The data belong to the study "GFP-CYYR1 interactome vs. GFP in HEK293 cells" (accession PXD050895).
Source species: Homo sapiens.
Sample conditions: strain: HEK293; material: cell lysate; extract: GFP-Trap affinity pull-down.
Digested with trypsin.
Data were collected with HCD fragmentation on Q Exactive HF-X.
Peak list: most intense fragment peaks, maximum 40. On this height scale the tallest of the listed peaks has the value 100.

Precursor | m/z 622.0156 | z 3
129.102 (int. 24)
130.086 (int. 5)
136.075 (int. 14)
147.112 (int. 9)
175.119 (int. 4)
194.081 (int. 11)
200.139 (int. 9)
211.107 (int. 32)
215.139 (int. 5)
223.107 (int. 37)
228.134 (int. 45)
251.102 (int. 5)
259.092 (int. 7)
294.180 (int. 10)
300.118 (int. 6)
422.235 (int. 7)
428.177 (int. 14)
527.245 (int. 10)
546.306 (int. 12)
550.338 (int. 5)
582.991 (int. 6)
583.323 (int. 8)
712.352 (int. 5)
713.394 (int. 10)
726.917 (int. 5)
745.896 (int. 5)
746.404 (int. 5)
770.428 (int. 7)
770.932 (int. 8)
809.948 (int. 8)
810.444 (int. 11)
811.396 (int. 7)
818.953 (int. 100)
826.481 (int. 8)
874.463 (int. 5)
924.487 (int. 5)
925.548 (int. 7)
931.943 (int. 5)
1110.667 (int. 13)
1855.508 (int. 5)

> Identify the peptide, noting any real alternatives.
VQPSDQVGKVIYKQFK (0.99)

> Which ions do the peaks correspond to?
818.95 [y14(2+)] | 228.13 [b2] | 211.11 [b2-17] | 129.10 [y1-18] | 428.18 [internal-QPSD] | 136.08 [immonium Y] | 1110.67 [y9] | 546.31 [y14(3+)] | 810.44 [y14-17(2+)] | 527.25 [b5] | 294.18 [y2] | 713.39 [y5] | 200.14 [a2] | 147.11 [y1] | 770.93 [y13(2+) M+1] | 809.95 [y14-18(2+)] | 826.48 [y6] | 770.43 [y13(2+)] | 925.55 [y7] | 422.24 [y3] | 811.40 [b8] | 300.12 [internal-PSD] | 726.92 [y12(2+)] | 550.34 [y4] | 130.09 [y1-17] | 874.46 [y15-17(2+)]